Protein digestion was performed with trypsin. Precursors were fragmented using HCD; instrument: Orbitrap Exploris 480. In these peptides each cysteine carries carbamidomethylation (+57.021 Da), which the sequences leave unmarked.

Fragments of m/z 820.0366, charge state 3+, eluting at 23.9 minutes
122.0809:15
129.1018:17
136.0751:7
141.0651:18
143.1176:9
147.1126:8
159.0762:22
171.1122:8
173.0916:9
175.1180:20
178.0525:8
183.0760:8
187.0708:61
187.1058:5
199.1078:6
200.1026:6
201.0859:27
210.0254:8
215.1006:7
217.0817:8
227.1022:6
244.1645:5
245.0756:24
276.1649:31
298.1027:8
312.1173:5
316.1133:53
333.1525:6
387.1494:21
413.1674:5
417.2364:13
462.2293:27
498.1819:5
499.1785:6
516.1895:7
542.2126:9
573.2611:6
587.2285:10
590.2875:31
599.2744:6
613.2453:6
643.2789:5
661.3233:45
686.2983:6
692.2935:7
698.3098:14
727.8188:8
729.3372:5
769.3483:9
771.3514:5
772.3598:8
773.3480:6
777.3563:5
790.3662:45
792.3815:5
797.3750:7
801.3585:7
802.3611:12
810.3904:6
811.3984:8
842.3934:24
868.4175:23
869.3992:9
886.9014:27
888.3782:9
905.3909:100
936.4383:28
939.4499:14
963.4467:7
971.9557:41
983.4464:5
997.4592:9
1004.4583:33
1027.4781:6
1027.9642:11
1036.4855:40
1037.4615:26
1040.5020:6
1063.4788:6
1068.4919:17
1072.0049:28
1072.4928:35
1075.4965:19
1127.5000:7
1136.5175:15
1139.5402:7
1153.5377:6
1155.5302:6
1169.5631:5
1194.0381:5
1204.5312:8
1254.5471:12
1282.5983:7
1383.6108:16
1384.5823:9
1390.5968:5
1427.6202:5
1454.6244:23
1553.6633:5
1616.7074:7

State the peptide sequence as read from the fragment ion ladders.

The precursor at m/z 820.0366 with charge 3+ has a neutral mass of 2457.088 Da.

y series | from C-terminus | start H2O + H+ (19.018):
y1 175.1180: +156.1002 = R
y2 276.1649: +101.0469 = T
y? 462.2293: +186.0644 = a gap consistent with W, or A + D, or E + G
y? 590.2875: +128.0582 = Q
y? 661.3233: +71.0358 = A
y? 790.3662: +129.0429 = E
y? 905.3909: +115.0247 = D
y? 1004.4583: +99.0674 = V
y? 1075.4965: +71.0382 = A
y? 1204.5312: +129.0347 = E
y? 1390.5968: +186.0656 = a gap consistent with W, or A + D, or E + G
y? 1616.7074: +226.1106 = a gap consistent with E + P
From: last y ion; to: whole peptide (MH+); difference: 841.39 = a gap, left open

b series from the N-terminal end, starting value H+ (1.007):
b? 187.0708: +186.0635 = a gap consistent with W, or A + D, or E + G
b? 316.1133: +129.0425 = E
b? 387.1494: +71.0361 = A
b? 516.1895: +129.0401 = E
b? 587.2285: +71.0390 = A
b? 686.2983: +99.0698 = V
b? 842.3934: +156.0951 = R
b? 939.4499: +97.0565 = P
b? 1068.4919: +129.0420 = E
b? 1254.5471: +186.0552 = a gap consistent with A + D, or E + G
b? 1454.6244: +200.0773 = a gap consistent with A + E

Reading, N- to C-terminus: [186.0635 Da]EAEAVRPE[186.0552 Da]EAVDEAQ[186.0644 Da]TR (unresolved stretches are given as masses).

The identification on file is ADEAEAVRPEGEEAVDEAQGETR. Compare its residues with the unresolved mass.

AD accounts for the 186.0635 gap (calc. 186.064).
GE accounts for the 186.0552 gap (calc. 186.064).
GE accounts for the 186.0644 gap (calc. 186.064).
Calculated mass 2457.089 Da; observed 2457.088 Da.

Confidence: secure
Peak annotations:
y8 905.3909
b2 187.0708
b3 316.1133
y6 661.3233
y7 790.3662
y18++ 971.9557
y19++ 1036.4855
y9 1004.4583
y5 590.2875
y2 276.1649
y17++ 936.4383
y20++ 1072.0049
y16++ 886.9014
y4 462.2293
int EA 201.0859
b8 842.3934
int DE 245.0756
b14 1454.6244
a2 159.0762
b4 387.1494
y1 175.1180
y10 1075.4965
b10 1068.4919
b13 1383.6108
y21++ 1136.5175
b9 939.4499
b12 1254.5471
y19-NH3++ 1027.9642
b6 587.2285
int EA-CO 173.0916
int AV-CO 143.1176
b3-H2O 298.1027
int AV 171.1122
int DE-CO 217.0817
y7-H2O 772.3598
int EA-H2O 183.0760
y11 1204.5312
b14++ 727.8188
y18-NH3++ 963.4467
y21-H2O++ 1127.5000
y15 1616.7074
int VD 215.1006
b5 516.1895
b13++ 692.2935
b7 686.2983
y5-NH3 573.2611
y19-H2O++ 1027.4781
y20-NH3++ 1063.4788
int PE-CO 199.1078
y7-NH3 773.3480
int AQ 200.1026
int PEGEEA 613.2453
a10 1040.5020
int PE 227.1022
b5-H2O 498.1819
y22++ 1194.0381
int VD-CO 187.1058
b15++ 777.3563
int PEGE 413.1674
y13 1390.5968